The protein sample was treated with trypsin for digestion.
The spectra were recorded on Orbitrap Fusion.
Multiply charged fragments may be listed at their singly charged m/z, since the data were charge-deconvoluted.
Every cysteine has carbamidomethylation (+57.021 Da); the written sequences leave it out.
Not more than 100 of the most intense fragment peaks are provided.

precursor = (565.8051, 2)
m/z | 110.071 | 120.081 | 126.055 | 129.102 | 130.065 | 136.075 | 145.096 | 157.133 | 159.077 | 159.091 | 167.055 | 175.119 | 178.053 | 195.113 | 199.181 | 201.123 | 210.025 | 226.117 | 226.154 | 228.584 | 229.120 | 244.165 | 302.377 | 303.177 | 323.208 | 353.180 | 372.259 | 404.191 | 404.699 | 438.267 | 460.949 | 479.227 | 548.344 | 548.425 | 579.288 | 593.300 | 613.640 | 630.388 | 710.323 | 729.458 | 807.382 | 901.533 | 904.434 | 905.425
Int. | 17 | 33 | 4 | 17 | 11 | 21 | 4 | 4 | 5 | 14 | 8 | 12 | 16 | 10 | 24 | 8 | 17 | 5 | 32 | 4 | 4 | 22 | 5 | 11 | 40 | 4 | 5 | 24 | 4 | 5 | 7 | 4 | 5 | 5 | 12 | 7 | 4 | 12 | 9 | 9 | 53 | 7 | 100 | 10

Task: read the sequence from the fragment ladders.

The precursor at m/z 565.8051, charge 2+, has a neutral mass of 1129.596 Da.

y ions: C-terminus first, starting mass water plus a proton (19.018):
y1 175.119: +156.101 = R
y2 303.177: +128.058 = Q
y4 579.288: +276.111 = possibly E + F (order not shown)
y5 710.323: +131.035 = M
y6 807.382: +97.059 = P
y7 904.434: +97.052 = P
From the last y ion up to MH+: 226.17 = a gap consistent with L/I + L/I

The steps fix [226.17]PPM[276.111]QR, where a mass stands for residues that they leave open.

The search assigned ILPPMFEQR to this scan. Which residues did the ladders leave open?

IL weighs 226.168, for the gap of 226.17.
FE weighs 276.111, for the gap of 276.111.
The whole peptide comes to 1129.595 Da, against 1129.596 measured.

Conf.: 0.99
Explained peaks: 120.081 is immonium F, 175.119 is y_1, 195.113 is PP internal, 199.181 is a_2, 303.177 is y_2, 404.191 is y_6^2+, 579.288 is y_4, 710.323 is y_5, 807.382 is y_6, 904.434 is y_7